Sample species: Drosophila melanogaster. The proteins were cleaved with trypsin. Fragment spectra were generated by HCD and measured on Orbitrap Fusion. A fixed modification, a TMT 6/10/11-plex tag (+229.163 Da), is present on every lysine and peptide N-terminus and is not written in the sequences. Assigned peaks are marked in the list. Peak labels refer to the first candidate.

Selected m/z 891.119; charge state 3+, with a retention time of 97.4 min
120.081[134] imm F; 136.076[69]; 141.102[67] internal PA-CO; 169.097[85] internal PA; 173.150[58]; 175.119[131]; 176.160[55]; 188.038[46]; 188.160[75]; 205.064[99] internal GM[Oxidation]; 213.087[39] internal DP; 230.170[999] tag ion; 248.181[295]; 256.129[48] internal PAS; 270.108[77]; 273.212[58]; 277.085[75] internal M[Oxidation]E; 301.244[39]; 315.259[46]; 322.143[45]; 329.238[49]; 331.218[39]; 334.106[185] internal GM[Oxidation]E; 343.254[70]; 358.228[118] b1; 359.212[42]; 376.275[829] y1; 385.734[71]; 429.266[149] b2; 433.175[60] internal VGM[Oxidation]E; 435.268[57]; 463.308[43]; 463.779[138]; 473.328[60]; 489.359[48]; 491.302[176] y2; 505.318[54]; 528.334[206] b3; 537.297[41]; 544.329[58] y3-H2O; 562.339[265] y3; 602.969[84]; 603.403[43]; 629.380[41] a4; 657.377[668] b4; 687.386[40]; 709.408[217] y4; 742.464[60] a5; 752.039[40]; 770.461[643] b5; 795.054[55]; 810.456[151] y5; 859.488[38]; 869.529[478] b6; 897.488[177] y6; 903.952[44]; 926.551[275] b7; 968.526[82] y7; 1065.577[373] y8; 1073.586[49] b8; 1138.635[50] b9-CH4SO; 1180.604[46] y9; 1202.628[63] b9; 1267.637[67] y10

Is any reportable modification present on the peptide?
Yep: oxidation on M8.

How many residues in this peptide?
Length: 21 residues.

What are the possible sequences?
QAVEIVGM[Oxidation]EMASDPASTFADK
Chance of being right: 99%